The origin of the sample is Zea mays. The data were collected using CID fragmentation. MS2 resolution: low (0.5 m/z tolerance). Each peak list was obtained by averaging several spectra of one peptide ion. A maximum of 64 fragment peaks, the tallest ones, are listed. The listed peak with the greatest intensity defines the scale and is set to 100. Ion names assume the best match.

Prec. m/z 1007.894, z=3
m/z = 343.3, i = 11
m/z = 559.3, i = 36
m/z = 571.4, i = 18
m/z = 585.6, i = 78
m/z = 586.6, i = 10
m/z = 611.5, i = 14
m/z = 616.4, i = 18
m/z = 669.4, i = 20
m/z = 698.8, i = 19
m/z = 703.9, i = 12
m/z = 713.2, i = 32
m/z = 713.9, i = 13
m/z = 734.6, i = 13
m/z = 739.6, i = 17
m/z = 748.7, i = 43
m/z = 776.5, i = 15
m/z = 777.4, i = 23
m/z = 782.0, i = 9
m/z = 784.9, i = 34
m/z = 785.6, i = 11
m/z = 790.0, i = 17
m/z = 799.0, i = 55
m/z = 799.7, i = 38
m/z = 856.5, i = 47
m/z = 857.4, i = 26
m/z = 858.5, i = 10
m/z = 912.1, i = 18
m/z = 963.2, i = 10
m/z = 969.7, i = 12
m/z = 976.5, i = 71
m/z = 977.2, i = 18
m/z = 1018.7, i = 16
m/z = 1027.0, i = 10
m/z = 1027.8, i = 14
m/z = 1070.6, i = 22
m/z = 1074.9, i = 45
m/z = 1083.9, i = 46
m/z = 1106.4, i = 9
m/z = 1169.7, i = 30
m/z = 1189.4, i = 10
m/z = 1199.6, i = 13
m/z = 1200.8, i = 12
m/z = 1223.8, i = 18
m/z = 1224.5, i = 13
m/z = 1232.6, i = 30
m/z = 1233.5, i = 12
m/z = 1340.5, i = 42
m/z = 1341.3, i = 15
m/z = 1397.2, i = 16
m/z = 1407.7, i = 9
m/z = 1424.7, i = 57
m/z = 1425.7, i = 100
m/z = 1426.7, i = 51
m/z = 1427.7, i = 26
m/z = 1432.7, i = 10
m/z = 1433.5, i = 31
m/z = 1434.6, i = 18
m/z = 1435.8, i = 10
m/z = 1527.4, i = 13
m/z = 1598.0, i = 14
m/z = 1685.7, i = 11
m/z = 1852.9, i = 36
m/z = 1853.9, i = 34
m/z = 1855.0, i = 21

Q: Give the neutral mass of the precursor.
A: It is 3020.660 Da, since (m/z − 1.00728) × 3 gives that value.

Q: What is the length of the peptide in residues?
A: Residue count: 24.

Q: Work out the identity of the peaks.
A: {"856.5": "y7+", "969.7": "y8+", "1070.6": "y9+", "1199.6": "y10+", "1425.7": "y12+", "799.7": "y14++", "1852.9": "y17+", "1232.6": "y21++", "1340.5": "y23++", "343.3": "b1+", "559.3": "b3+", "616.4": "b4+", "1169.7": "b7+", "585.6": "b7++", "669.4": "b9++", "748.7": "b11++", "799.0": "b12++", "912.1": "b14++", "976.5": "b15++", "1027.0": "b16++", "1083.9": "b17++", "1224.5": "b20++", "790.0": "b12-H2O++", "713.2": "b10++ or y12++", "1407.7": "y12-H2O+ or b10-NH3+", "1424.7": "b23++ or b10+", "857.4": "y7+ M+1", "1200.8": "y10+ M+1", "1426.7": "y12+ M+1", "1853.9": "y17+ M+1"}

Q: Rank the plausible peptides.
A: [TMT6plex]-ISEGPVK[TMT6plex]PASATPEETLPLAWVDR
Match confidence: secure, 99%

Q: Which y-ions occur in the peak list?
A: y7, y8, y9, y10, y12, y14, y17, y21 and y23.